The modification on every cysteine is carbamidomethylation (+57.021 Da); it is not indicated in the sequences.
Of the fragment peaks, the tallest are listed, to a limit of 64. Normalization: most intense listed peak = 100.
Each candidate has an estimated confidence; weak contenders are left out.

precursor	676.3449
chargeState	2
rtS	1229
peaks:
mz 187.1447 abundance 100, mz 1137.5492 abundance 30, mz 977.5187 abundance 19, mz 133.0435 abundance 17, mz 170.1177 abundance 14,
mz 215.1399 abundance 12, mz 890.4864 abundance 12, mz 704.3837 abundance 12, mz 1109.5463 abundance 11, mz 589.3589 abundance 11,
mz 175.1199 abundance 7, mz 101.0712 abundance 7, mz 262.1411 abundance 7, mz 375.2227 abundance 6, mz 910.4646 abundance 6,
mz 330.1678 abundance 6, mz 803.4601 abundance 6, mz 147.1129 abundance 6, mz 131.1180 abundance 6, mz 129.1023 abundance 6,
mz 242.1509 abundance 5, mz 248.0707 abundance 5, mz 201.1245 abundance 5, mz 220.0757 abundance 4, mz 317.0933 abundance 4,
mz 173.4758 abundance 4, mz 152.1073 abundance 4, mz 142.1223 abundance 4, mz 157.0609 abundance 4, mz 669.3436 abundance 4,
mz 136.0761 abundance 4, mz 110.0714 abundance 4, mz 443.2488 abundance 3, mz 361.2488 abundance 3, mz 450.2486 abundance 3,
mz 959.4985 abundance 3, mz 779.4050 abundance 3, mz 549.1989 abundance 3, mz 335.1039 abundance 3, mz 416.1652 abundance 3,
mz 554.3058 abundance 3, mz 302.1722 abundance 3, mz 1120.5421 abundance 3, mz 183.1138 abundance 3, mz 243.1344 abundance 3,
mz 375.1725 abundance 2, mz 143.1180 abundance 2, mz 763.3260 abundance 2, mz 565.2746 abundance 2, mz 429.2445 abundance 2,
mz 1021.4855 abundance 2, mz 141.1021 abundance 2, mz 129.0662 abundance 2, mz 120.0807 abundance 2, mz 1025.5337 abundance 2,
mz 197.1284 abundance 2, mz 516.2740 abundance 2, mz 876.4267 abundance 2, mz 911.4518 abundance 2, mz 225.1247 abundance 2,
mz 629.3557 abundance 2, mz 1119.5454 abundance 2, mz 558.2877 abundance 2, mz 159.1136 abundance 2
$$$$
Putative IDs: {"TICSSVDK[hydroxyisobutyryl]LDK": "90%"}
Mods: hydroxyisobutyrylation on K8; Chemical formula: C56H98N14O22S; Theoretical neutral mass: 1350.6701 Da; Error: +3.8 ppm; Intensity explained: 66%; Cleavages seen: 9 of 10; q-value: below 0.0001; From protein: Histidine--tRNA ligase, cytoplasmic (Hars1, Q61035); Order taken from the database: T1-I2
Peak labels:
147.1129,y1
262.1411,y2
375.2227,y3
589.3589,y4
704.3837,y5
803.4601,y6
890.4864,y7
977.5187,y8
1137.5492,y9
215.1399,b2
375.1725,b3
763.3260,b7
129.1023,y1-H2O
959.4985,y8-H2O
1119.5454,y9-H2O
197.1284,b2-H2O
187.1447,a2
220.0757,int. CS-CO
248.0707,int. CS
302.1722,int. DK[hydroxyisobutyryl]-CO
317.0933,int. CSS-H2O
330.1678,int. DK[hydroxyisobutyryl]
335.1039,int. CSS
443.2488,int. DK[hydroxyisobutyryl]L
133.0435,immonium C(cam)

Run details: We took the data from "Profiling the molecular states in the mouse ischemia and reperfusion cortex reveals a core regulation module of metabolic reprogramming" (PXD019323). The sample was obtained from Mus musculus. Proteolysis: trypsin. Fragmentation: HCD; instrument: Q Exactive Plus.